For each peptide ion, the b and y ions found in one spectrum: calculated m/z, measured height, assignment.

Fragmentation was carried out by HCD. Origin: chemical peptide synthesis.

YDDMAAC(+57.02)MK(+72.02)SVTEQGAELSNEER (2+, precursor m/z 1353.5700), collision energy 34
> 175.119 = 41% "y1"
> 279.098 = 11% "b2"
> 304.162 = 29% "y2"
> 394.124 = 60% "b3"
> 433.204 = 9% "y3"
> 525.165 = 8% "b4"
> 547.247 = 19% "y4"
> 596.202 = 8% "b5"
> 634.279 = 52% "y5"
> 667.239 = 8% "b6"
> 747.363 = 37% "y6"
> 876.406 = 33% "y7"
> 947.443 = 16% "y8"
> 1004.464 = 69% "y9"
> 1132.523 = 40% "y10"
> 1261.566 = 36% "y11"
> 1362.613 = 100% "y12"
> 1461.682 = 33% "y13"
> 1548.714 = 90% "y14"
> 1748.830 = 32% "y15"
> 1879.870 = 19% "y16"

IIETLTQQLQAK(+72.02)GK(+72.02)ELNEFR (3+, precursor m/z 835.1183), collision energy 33
> 175.119 = 11% "y1"
> 227.175 = 28% "b2"
> 322.187 = 23% "y2"
> 356.218 = 7% "b3"
> 451.230 = 10% "y3"
> 457.266 = 10% "b4"
> 565.273 = 23% "y4"
> 570.350 = 5% "b5"
> 632.830 = 5% "y9++"
> 668.349 = 2% "y10++"
> 671.397 = 4% "b6"
> 678.357 = 30% "y5"
> 799.456 = 4% "b7"
> 807.400 = 37% "y6"
> 927.515 = 14% "b8"
> 967.503 = 2% "y15++"
> 1007.516 = 15% "y7"
> 1040.599 = 8% "b9"
> 1064.537 = 100% "y8"
> 1239.694 = 4% "b11"
> 1264.653 = 37% "y9"
> 1335.690 = 44% "y10"
> 1463.749 = 18% "y11"
> 1576.833 = 8% "y12"
> 1704.891 = 3% "y13"

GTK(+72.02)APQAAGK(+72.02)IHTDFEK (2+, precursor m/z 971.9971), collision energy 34
> 147.113 = 44% "y1"
> 276.155 = 32% "y2"
> 359.193 = 100% "b3"
> 430.230 = 22% "b4"
> 538.251 = 24% "y4"
> 639.298 = 22% "y5"
> 776.357 = 61% "y6"
> 889.441 = 30% "y7"
> 1146.579 = 45% "y9"
> 1513.765 = 40% "y13"

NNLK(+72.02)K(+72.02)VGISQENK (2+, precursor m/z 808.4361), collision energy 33
> 147.113 = 100% "y1"
> 229.093 = 55% "b2"
> 261.156 = 31% "y2"
> 342.177 = 30% "b3"
> 605.289 = 23% "y5"
> 678.362 = 17% "b11++"
> 775.394 = 28% "y7"
> 874.463 = 32% "y8"
> 1074.579 = 24% "y9"
> 1355.717 = 72% "b11"

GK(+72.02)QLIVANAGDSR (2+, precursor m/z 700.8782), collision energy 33
> 175.119 = 23% "y1"
> 258.145 = 60% "b2"
> 262.151 = 46% "y2"
> 377.178 = 1% "y3"
> 386.203 = 50% "b3"
> 434.199 = 6% "y4"
> 499.287 = 25% "b4"
> 505.237 = 8% "y5"
> 612.372 = 6% "b5"
> 619.279 = 19% "y6"
> 690.317 = 52% "y7"
> 711.440 = 2% "b6"
> 789.385 = 100% "y8"
> 902.469 = 76% "y9"
> 1015.553 = 49% "y10"
> 1143.612 = 34% "y11"

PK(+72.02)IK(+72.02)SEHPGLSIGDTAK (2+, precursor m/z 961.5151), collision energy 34
> 147.113 = 20% "y1"
> 218.150 = 12% "y2"
> 298.176 = 100% "b2"
> 319.198 = 25% "y3"
> 411.260 = 47% "b3"
> 434.225 = 25% "y4"
> 491.246 = 24% "y5"
> 604.330 = 9% "y6"
> 611.376 = 24% "b4"
> 691.362 = 14% "y7"
> 802.420 = 6% "b14++"
> 804.446 = 8% "y8"
> 812.931 = 7% "y15++"
> 827.451 = 12% "b6"
> 861.468 = 12% "y9"
> 888.462 = 14% "b16++"
> 912.989 = 4% "y16++"
> 958.520 = 95% "y10"
> 964.510 = 41% "b7"
> 1095.579 = 16% "y11"
> 1224.622 = 7% "y12"
> 1231.668 = 8% "b10"
> 1311.654 = 25% "y13"
> 1318.700 = 5% "b11"
> 1511.770 = 20% "y14"
> 1603.833 = 6% "b14"
> 1624.854 = 12% "y15"

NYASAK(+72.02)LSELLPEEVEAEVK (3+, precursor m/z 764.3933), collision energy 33
> 147.113 = 14% "y1"
> 246.181 = 6% "y2"
> 278.114 = 10% "b2"
> 349.151 = 9% "b3"
> 446.261 = 11% "y4"
> 507.220 = 4% "b5"
> 515.259 = 38% "y9++"
> 575.293 = 7% "b10++"
> 575.304 = 7% "y5"
> 674.372 = 11% "y6"
> 680.361 = 5% "b12++"
> 707.336 = 13% "b6"
> 803.415 = 20% "y7"
> 809.404 = 9% "b14++"
> 820.420 = 13% "b7"
> 907.452 = 3% "b8"
> 932.457 = 10% "y8"
> 1029.510 = 100% "y9"
> 1036.495 = 10% "b9"
> 1142.594 = 8% "y10"
> 1149.579 = 3% "b10"
> 1255.678 = 4% "y11"

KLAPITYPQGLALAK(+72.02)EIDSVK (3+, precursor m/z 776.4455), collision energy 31
> 147.113 = 56% "y1"
> 242.186 = 14% "b2"
> 246.181 = 14% "y2"
> 313.223 = 15% "b3"
> 333.213 = 52% "y3"
> 445.745 = 12% "y7++"
> 448.240 = 69% "y4"
> 481.264 = 8% "y8++"
> 506.795 = 22% "b9++"
> 523.360 = 13% "b5"
> 535.306 = 84% "b10++"
> 561.324 = 35% "y5"
> 591.848 = 40% "b11++"
> 624.408 = 39% "b6"
> 627.366 = 12% "b12++"
> 690.367 = 67% "y6"
> 722.406 = 15% "y13++"
> 787.471 = 27% "b7"
> 852.464 = 5% "y15++"
> 890.483 = 78% "y7"
> 961.520 = 94% "y8"
> 1012.583 = 8% "b9"
> 1069.604 = 26% "b10"
> 1074.604 = 100% "y9"
> 1145.641 = 56% "y10"
> 1258.725 = 11% "y11"
> 1366.809 = 12% "b13"

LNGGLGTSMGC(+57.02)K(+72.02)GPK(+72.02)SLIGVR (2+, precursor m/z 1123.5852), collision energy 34
> 175.119 = 37% "y1"
> 228.134 = 10% "b2"
> 274.187 = 8% "y2"
> 285.156 = 7% "b3"
> 331.209 = 53% "y3"
> 342.177 = 16% "b4"
> 444.293 = 24% "y4"
> 455.261 = 2% "b5"
> 557.377 = 13% "y5"
> 644.409 = 28% "y6"
> 844.525 = 2% "y7"
> 941.578 = 39% "y8"
> 998.599 = 100% "y9"
> 1198.715 = 35% "y10"
> 1415.767 = 22% "y12"
> 1791.909 = 12% "y16"

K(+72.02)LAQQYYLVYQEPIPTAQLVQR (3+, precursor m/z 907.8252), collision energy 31
> 175.119 = 8% "y1"
> 257.155 = 1% "b4++"
> 303.178 = 9% "y2"
> 314.207 = 8% "b2"
> 321.184 = 1% "b5++"
> 385.245 = 8% "b3"
> 402.246 = 9% "y3"
> 402.716 = 6% "b6++"
> 456.767 = 50% "y8++"
> 484.248 = 11% "b7++"
> 513.303 = 7% "b4"
> 513.309 = 7% "y9++"
> 515.330 = 4% "y4"
> 540.790 = 10% "b8++"
> 561.835 = 2% "y10++"
> 590.324 = 6% "b9++"
> 626.356 = 2% "y11++"
> 641.362 = 9% "b5"
> 643.389 = 8% "y5"
> 671.856 = 1% "b10++"
> 690.386 = 1% "y12++"
> 714.426 = 10% "y6"
> 800.406 = 1% "b12++"
> 804.425 = 15% "b6"
> 815.473 = 8% "y7"
> 905.475 = 1% "b14++"
> 912.526 = 97% "y8"
> 967.488 = 19% "b7"
> 1025.610 = 4% "y9"
> 1080.572 = 17% "b8"
> 1122.663 = 100% "y10"
> 1179.641 = 12% "b9"
> 1251.706 = 14% "y11"
> 1342.704 = 2% "b10"
> 1379.764 = 6% "y12"
> 1470.763 = 1% "b11"
> 1542.828 = 4% "y13"
> 1599.805 = 1% "b12"
> 1641.896 = 1% "y14"
> 1809.942 = 1% "b14"

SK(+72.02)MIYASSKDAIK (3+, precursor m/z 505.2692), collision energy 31
> 147.113 = 100% "y1"
> 260.197 = 11% "y2"
> 288.155 = 34% "b2"
> 331.234 = 3% "y3"
> 348.175 = 6% "b5++"
> 374.714 = 1% "y7++"
> 410.232 = 7% "y8++"
> 419.196 = 5% "b3"
> 532.280 = 3% "b4"
> 534.773 = 2% "b9++"
> 548.306 = 7% "y10++"
> 574.356 = 1% "y5"
> 613.826 = 13% "y11++"
> 627.805 = 3% "b11++"
> 661.388 = 8% "y6"
> 695.343 = 4% "b5"
> 713.884 = 5% "y12++"
> 748.420 = 11% "y7"
> 766.380 = 1% "b6"
> 982.520 = 29% "y9"
> 1095.604 = 5% "y10"
> 1183.566 = 1% "b10"

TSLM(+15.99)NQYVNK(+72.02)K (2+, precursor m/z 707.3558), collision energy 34
> 147.113 = 100% "y1"
> 189.087 = 25% "b2"
> 302.171 = 24% "b3"
> 347.229 = 39% "y2"
> 449.206 = 19% "b4"
> 461.272 = 51% "y3"
> 965.505 = 31% "y7"

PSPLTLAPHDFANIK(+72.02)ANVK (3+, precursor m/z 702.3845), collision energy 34
> 147.113 = 46% "y1"
> 185.092 = 56% "b2"
> 216.134 = 15% "y4++"
> 246.181 = 17% "y2"
> 282.145 = 17% "b3"
> 360.224 = 22% "y3"
> 395.229 = 11% "b4"
> 431.261 = 28% "y4"
> 515.272 = 5% "b10++"
> 631.377 = 34% "y5"
> 664.852 = 44% "y11++"
> 681.346 = 41% "b13++"
> 713.378 = 100% "y12++"
> 744.461 = 10% "y6"
> 748.896 = 24% "y13++"
> 805.438 = 12% "y14++"
> 855.962 = 53% "y15++"
> 858.504 = 25% "y7"
> 912.504 = 20% "y16++"
> 929.541 = 20% "y8"
> 961.031 = 19% "y17++"
> 1004.547 = 40% "y18++"
> 1076.610 = 33% "y9"
> 1191.637 = 51% "y10"
> 1328.696 = 16% "y11"
> 1425.749 = 89% "y12"
> 1496.786 = 14% "y13"